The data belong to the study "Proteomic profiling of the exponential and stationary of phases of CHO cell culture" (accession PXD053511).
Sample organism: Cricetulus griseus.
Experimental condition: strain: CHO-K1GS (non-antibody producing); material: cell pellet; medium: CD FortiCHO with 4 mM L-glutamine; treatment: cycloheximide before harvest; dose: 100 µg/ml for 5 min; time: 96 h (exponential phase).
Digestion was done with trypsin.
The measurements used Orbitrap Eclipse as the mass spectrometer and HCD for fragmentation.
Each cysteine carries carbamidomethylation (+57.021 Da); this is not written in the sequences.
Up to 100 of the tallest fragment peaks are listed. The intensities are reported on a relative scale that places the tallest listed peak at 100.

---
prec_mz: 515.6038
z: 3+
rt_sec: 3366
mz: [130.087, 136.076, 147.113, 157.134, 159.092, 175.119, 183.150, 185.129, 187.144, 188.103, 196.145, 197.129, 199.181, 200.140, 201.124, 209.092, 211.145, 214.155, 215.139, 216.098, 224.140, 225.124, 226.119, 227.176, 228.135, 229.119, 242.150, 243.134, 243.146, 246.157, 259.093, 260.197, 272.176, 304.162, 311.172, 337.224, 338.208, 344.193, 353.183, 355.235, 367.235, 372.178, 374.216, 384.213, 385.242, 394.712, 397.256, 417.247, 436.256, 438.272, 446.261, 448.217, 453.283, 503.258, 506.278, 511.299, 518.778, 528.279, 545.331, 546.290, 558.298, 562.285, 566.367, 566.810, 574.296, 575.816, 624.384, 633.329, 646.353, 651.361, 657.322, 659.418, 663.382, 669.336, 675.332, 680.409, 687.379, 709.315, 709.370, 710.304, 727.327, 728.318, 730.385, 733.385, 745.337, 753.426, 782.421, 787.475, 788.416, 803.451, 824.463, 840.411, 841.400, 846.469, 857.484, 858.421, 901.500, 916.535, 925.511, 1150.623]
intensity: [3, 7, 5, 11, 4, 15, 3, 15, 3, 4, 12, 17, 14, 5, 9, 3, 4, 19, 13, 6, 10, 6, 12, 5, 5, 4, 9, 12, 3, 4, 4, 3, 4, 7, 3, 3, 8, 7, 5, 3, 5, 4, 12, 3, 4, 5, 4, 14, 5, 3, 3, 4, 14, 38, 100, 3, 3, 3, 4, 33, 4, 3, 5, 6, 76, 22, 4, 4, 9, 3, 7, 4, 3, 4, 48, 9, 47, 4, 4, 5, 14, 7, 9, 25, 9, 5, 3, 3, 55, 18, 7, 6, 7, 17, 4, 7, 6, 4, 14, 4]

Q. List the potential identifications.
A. NTIEETGILAEQAR
Estimated probability: 0.99
Other contenders: none in contention

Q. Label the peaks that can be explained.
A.
175.119: y1
246.157: y2
374.216: y3
503.258: y4
574.296: y5
687.379: y6
344.193: y6 2+
857.484: y8
216.098: b2
745.337: b7
858.421: b8
311.172: b3-H2O
727.327: b7-H2O
728.318: b7-NH3
840.411: b8-H2O
841.400: b8-NH3
188.103: a2
355.235: int GILA
372.178: int IEE
385.242: int TGIL
Likely also present: NKPIINIDPQTAELNHLK (4+, m/z 515.29): y1 147.113, b2 243.146, y2 260.197, y3 397.256, b4 453.283, y4 511.299, b5 566.367, y5 624.384, b6 680.409, y6 753.426, y7 824.463, y8 925.511, y10 1150.623